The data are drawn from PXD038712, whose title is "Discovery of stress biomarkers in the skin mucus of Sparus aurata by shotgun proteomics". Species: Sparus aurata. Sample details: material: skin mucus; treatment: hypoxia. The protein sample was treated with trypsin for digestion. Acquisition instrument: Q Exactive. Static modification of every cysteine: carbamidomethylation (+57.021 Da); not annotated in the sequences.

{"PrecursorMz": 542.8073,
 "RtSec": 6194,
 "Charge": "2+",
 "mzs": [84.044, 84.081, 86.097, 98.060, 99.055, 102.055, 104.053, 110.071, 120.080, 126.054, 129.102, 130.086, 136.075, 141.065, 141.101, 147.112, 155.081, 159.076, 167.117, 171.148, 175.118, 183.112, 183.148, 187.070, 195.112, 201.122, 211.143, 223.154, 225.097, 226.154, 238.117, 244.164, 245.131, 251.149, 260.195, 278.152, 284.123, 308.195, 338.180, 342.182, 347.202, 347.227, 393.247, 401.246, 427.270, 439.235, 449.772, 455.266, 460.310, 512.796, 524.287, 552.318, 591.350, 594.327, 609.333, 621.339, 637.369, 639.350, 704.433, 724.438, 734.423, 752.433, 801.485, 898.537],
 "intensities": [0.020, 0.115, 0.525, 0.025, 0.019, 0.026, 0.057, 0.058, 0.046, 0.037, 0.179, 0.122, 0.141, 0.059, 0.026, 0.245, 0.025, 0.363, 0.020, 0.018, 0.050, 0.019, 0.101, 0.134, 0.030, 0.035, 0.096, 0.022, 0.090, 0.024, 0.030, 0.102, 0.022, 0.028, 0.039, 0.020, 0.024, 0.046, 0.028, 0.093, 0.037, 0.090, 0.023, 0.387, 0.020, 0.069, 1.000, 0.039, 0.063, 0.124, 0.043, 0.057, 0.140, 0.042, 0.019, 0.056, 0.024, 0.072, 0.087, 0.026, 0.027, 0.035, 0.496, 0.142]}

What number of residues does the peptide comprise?
The peptide has 10 residues.

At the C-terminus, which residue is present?
Lysine (K).

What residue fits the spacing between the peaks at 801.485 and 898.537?
Spacing 97.052 -> proline (P), residue mass 97.053.

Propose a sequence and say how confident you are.
DAPPIMISLK
Probability correct: 99%
Other possibilities: none

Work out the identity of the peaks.
y1 +K at 147.112, y2 +L at 260.195, y3 +S at 347.227, y4 +I at 460.310, y5 +M at 591.350, y6 +I at 704.433, y7 +P at 801.485, y7++ at 401.246, y8 +P at 898.537, y8++ at 449.772, b2 +DA at 187.070, b3 +P at 284.123, y1-H2O at 129.102, y1-NH3 at 130.086, a2 at 159.076, int PP-CO at 167.117, int IS-H2O at 183.112, int PI-CO at 183.148, int PP at 195.112, int IS at 201.122, int PI at 211.143, int IM at 245.131, int PPI at 308.195, int PIM at 342.182, int PPIM at 439.235, int PIMI at 455.266, int PPIMI at 552.318, int PPIMIS at 639.350, imm K-NH3 at 84.081, imm L/I at 86.097, imm M at 104.053

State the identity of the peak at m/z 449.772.
The ion y8++ gives the peak at m/z 449.772; it corresponds to the last 8 residues (PPIMISLK), charge 2+.

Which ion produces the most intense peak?
The annotation at m/z 449.772 is y8++, which stands for the last 8 residues (PPIMISLK), charge 2+.